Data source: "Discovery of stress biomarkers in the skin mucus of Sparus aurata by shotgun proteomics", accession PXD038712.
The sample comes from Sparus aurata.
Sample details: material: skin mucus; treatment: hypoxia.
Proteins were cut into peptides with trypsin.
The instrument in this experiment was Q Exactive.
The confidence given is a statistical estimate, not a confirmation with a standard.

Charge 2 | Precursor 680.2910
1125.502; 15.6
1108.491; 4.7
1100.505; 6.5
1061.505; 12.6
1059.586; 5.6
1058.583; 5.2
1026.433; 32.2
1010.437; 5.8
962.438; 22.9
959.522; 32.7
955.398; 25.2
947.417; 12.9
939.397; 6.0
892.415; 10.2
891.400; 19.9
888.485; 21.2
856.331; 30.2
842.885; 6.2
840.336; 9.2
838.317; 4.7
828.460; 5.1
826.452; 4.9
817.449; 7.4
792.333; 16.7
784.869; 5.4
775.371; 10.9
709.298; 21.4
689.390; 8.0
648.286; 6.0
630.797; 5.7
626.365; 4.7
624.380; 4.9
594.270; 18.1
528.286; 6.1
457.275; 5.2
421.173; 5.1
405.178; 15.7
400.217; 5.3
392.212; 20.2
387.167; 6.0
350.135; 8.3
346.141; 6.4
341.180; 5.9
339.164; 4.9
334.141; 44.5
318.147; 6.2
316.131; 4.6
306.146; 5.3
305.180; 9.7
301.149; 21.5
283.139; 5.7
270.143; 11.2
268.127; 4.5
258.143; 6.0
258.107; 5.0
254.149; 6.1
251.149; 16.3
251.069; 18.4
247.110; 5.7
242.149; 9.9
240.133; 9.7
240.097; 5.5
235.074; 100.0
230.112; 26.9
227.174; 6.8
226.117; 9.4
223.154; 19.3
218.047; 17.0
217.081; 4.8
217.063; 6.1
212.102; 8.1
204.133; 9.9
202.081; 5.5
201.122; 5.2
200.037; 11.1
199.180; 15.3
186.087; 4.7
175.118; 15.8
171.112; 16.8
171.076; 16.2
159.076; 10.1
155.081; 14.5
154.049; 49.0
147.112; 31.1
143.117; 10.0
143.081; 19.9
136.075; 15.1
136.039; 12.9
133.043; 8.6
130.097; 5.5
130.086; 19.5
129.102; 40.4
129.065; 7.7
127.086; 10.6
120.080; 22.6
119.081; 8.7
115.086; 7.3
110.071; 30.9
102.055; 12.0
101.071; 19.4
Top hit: SM[Oxidation]VAVM[Oxidation]DSDSTGK
Match probability: 99%
Modifications: oxidation on M2 and oxidation on M6; Molecular formula: C52H90N14O24S2; Intensity explained: 43%; Bond coverage: 10 of 12; Neutral mass: 1358.567 Da
Matched peaks:
129.102 → y1-H2O
130.086 → y1-NH3
147.112 → y1
171.076 → b2-CH4SO
204.133 → y2
217.063 → b2-H2O
235.074 → b2
270.143 → b3-CH4SO
305.180 → y3
306.146 → a3
316.131 → b3-H2O
318.147 → int. M[Oxidation]VA
334.141 → b3
341.180 → b4-CH4SO
387.167 → b4-H2O
392.212 → y4
405.178 → b4
594.270 → y6
648.286 → precursor-CH4SO 2+
709.298 → y7
792.333 → y8-CH4SO
838.317 → y8-H2O
856.331 → y8
891.400 → y9-CH4SO
955.398 → y9
962.438 → y10-CH4SO
1026.433 → y10
1061.505 → y11-CH4SO
1125.502 → y11
Apparently also in the isolation window: TGAAVAAQSSILNR, 2+, precursor 679.87. Ions: b2 159.076, y1 175.118, b3 230.112, b4 301.149, b5 400.217, y6 689.390, y7 817.449, y8 888.485, y9 959.522, y10 1058.583